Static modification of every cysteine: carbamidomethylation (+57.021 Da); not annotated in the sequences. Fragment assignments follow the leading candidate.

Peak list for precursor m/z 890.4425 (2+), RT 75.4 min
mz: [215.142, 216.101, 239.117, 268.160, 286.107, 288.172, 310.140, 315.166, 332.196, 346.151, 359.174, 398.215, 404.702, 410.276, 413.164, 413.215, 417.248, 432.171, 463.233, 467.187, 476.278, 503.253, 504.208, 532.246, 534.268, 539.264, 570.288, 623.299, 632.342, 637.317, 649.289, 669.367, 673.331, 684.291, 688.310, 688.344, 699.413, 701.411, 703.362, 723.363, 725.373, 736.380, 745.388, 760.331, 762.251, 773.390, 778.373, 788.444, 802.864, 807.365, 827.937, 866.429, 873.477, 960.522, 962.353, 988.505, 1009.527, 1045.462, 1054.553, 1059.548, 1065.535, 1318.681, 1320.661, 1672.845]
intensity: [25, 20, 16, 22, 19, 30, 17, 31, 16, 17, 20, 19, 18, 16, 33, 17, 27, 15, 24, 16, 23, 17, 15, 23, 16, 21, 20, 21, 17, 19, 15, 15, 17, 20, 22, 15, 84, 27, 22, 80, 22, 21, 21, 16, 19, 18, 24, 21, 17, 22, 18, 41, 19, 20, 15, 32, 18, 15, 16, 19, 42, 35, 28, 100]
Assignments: 417.248 y3+, 873.477 y8+, 988.505 y9+, 1059.548 y10+, 1318.681 y13+, 216.101 b2+, 315.166 b3+, 532.246 b5-NH3+
Matches:
* SQVFSTAADGQTAVEIR [90%]
PTMs: none | Mass error: -5.3 ppm | Bonds covered: 7 of 16 | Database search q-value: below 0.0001 | Protein match: Iron-sulfur cluster biogenesis chaperone, mitochondrial (ssc1, P22774) | Residues: 466-482 | Measured neutral mass: 1778.870 Da | Order taken from the database: S1-Q2, S5-A7, G10-V14, E15-R17

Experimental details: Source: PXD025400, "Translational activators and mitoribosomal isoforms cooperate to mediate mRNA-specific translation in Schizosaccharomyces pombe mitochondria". Taxon: Schizosaccharomyces pombe 927. Recorded for this sample: material: mitochondria; extract: anti-cMyc immunoprecipitate. Protease used: trypsin. Analysis was carried out on timsTOF Pro.